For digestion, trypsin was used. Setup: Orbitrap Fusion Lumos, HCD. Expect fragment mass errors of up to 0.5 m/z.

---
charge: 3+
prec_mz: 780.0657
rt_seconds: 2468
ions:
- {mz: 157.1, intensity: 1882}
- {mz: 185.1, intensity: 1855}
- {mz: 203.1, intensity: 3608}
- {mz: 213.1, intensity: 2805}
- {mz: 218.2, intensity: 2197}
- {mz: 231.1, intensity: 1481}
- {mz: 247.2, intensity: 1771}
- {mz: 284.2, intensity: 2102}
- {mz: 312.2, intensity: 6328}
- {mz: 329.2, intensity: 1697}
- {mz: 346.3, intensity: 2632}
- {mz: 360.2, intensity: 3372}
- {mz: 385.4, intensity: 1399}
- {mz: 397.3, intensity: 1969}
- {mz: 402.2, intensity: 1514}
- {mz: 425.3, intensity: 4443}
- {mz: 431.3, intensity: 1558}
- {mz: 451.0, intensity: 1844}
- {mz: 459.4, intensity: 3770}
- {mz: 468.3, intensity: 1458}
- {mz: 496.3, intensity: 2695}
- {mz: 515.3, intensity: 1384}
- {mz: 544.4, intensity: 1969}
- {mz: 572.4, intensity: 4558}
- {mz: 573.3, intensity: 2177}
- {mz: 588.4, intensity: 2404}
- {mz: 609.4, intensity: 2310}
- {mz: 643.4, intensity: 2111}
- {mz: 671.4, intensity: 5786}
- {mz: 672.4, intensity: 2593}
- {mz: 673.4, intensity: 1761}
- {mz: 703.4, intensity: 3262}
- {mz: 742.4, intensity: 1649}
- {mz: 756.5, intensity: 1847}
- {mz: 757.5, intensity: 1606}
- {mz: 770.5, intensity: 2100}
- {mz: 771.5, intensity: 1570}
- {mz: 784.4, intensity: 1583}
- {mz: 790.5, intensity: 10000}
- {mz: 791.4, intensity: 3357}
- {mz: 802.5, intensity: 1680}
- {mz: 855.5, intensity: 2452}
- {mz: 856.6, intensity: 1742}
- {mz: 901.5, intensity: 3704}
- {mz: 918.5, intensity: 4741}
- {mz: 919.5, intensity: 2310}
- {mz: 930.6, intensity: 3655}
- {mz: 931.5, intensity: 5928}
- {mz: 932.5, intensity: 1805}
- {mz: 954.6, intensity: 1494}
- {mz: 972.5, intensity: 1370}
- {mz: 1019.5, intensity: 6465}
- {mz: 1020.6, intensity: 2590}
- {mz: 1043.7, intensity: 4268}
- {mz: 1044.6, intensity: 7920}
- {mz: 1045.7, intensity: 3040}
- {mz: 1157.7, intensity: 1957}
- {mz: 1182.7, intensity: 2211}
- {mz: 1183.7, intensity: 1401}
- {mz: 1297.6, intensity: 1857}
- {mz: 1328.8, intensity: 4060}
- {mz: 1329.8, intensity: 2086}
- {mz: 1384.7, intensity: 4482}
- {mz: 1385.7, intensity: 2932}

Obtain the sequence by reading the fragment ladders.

With a charge of 3+, the precursor at m/z 780.0657 amounts to 2337.175 Da as a neutral molecule.

y ions in order from the C-terminus, measured from water plus a proton (19.018):
y2 218.2: +199.2 = possibly A + K/Q (order not shown)
y3 346.3: +128.1 = K/Q
y4 459.4: +113.1 = L/I
y5 588.4: +129.0 = E
y6 703.4: +115.0 = D
y7 790.5: +87.1 = S
y8 918.5: +128.0 = K/Q
y9 1019.5: +101.0 = T
y10 1182.7: +163.2 = Y
y11 1297.6: +114.9 = D
y12 1384.7: +87.1 = S
Whole peptide (MH+) minus the last y ion: 953.5 = a stretch of undetermined residues

b ions read from the N-terminal end; the starting point is a proton (1.007):
b2 185.1: +184.1 = possibly A + L/I, or P + S (order not shown)
b4 397.3: +212.2 = possibly D + P, or L/I + V (order not shown)
b5 496.3: +99.0 = V
b6 609.4: +113.1 = L/I
b7 756.5: +147.1 = F
b8 855.5: +99.0 = V
b9 954.6: +99.1 = V

Reading, N- to C-terminus: {184.1}{212.2}VLFVVSDYT(K/Q)SDEL(K/Q){199.2} (unresolved stretches are given as masses). L stands for leucine or isoleucine, which have the same mass.

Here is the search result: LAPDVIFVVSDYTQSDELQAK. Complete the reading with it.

LA weighs 184.121, for the gap of 184.1.
PD weighs 212.080, for the gap of 212.2.
AK weighs 199.132, for the gap of 199.2.
The peptide's calculated mass is 2337.174 Da.

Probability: 99%
Assignments: {"b2": 185.1, "y2": 218.2, "y3-17": 329.2, "y3": 346.3, "b4": 397.3, "y4": 459.4, "b5": 496.3, "y5": 588.4, "b6": 609.4, "y6": 703.4, "y13^2": 742.4, "b7": 756.5, "y7": 790.5, "y7 13C": 791.4, "b8": 855.5, "b8 13C": 856.6, "y8-17": 901.5, "y8": 918.5, "y8 13C": 919.5, "b17-18^2": 931.5, "b9": 954.6, "y9": 1019.5, "y9 13C": 1020.6, "y10": 1182.7, "y10 13C": 1183.7, "y11": 1297.6, "y12": 1384.7, "y12 13C": 1385.7}